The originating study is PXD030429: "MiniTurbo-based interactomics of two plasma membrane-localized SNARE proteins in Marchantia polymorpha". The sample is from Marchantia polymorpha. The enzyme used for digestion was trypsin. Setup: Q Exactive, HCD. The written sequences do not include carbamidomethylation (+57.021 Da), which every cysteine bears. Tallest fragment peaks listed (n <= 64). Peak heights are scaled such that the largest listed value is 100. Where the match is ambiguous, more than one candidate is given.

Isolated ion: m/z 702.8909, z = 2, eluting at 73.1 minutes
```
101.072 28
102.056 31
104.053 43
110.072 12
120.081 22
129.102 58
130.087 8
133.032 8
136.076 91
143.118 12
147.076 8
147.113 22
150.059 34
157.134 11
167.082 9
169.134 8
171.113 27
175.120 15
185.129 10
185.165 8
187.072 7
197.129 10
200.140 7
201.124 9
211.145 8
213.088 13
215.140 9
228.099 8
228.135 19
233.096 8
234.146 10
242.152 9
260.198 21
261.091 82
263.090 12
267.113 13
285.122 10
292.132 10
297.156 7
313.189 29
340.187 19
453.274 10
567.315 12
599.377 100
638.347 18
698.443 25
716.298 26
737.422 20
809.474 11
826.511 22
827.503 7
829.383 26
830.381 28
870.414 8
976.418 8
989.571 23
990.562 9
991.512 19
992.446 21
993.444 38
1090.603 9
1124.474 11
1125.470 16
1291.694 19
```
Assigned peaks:
101.072: immonium Q
102.056: immonium E
129.102: y1-H2O
130.087: y1-NH3
136.076: immonium Y
143.118: a2
147.113: y1
171.113: b2
200.140: a3
228.135: b3
260.198: y2
297.156: b4-H2O
340.187: PLE internal
453.274: PLEI internal
599.377: y5
698.443: y6
809.474: y7-NH3
826.511: y7
989.571: y8
1291.694: y12
Best candidate: IGGSTYQVPLEIK, 0.99
Mods: none
Chemical formula: C64H105N15O20
Share of listed intensity explained: 44%
Bond coverage: 9 of 12
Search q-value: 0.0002
Protein: Small ribosomal subunit protein uS7c (rps7, A0A2Z6DSZ7)
Residues: 80-92
Species: Marchantia polymorpha
Order taken from the database: S4-T5, P9-E11